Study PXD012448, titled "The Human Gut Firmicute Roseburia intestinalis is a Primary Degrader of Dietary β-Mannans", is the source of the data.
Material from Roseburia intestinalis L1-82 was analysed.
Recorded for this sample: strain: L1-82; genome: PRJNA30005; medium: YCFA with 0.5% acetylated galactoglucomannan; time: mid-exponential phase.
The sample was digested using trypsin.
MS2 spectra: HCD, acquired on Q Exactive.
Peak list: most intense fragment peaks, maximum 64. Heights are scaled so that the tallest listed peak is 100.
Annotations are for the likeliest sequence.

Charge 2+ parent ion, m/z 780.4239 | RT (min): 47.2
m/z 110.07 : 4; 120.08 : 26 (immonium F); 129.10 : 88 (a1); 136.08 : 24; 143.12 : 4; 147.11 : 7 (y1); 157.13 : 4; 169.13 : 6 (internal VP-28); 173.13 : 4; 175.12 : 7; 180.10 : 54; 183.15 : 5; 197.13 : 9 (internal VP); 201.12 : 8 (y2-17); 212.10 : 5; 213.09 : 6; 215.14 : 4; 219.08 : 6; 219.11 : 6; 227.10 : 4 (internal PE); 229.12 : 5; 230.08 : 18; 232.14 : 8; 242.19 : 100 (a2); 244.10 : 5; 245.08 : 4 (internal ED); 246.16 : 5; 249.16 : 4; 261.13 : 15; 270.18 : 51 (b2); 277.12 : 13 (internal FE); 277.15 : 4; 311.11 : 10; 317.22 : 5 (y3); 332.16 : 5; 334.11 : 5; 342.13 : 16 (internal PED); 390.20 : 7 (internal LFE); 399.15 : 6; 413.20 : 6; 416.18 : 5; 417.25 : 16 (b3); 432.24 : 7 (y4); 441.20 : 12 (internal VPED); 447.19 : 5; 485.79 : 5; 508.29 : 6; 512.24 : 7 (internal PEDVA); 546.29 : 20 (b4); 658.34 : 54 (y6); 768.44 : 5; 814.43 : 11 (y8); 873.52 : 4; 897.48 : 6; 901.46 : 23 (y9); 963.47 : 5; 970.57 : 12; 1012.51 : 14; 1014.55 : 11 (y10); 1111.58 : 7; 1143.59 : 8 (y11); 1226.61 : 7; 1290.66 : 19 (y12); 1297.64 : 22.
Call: (+57.02)-VLFEISGVPEDVAK
Estimated probability: 70%
Other candidates: something else (confidence 30%)